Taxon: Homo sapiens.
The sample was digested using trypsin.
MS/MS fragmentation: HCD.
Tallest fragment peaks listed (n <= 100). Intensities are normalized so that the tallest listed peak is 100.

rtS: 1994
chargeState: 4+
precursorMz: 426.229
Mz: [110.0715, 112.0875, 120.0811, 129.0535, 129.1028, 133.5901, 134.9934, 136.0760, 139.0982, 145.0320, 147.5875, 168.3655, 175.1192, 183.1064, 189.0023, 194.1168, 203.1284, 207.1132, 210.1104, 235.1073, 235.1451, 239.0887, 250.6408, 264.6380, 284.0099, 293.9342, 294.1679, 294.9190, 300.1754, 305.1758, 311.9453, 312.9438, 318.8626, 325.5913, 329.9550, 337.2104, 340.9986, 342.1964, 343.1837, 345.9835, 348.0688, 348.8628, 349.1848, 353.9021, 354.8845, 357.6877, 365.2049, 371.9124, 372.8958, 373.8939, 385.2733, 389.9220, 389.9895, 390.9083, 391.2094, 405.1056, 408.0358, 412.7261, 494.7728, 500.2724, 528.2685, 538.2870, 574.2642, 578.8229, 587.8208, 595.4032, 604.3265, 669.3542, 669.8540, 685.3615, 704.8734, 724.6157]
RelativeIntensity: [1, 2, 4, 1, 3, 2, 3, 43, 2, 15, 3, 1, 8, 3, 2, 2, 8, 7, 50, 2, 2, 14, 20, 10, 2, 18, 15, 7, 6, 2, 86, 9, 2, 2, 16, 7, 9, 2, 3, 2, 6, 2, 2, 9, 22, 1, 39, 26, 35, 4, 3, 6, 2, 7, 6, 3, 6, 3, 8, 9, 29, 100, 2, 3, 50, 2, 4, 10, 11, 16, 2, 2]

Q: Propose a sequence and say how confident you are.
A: RHAYVSFRPPTSQR
Assignment confidence: secure, 99%
Lower-ranked matches: none

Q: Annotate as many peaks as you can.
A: H immonium at 110.0715, R-NH3 immonium at 112.0875, F immonium at 120.0811, Y immonium at 136.0760, b2++ at 147.5875, y1+ at 175.1192, b3++ at 183.1064, internal-AY-CO at 207.1132, internal-AY at 235.1073, b4++ at 264.6380, b2+ at 294.1679, a3+ at 337.2104, y6++ at 343.1837, b6++ at 357.6877, b3+ at 365.2049, internal-SFR at 391.2094, y7-NH3++ at 412.7261, y8++ at 494.7728, b8-H2O++ at 500.2724, b4+ at 528.2685, y9++ at 538.2870, y10++ at 587.8208, y11++ at 669.3542, y11++ isotope at 669.8540, y6+ at 685.3615, y12++ at 704.8734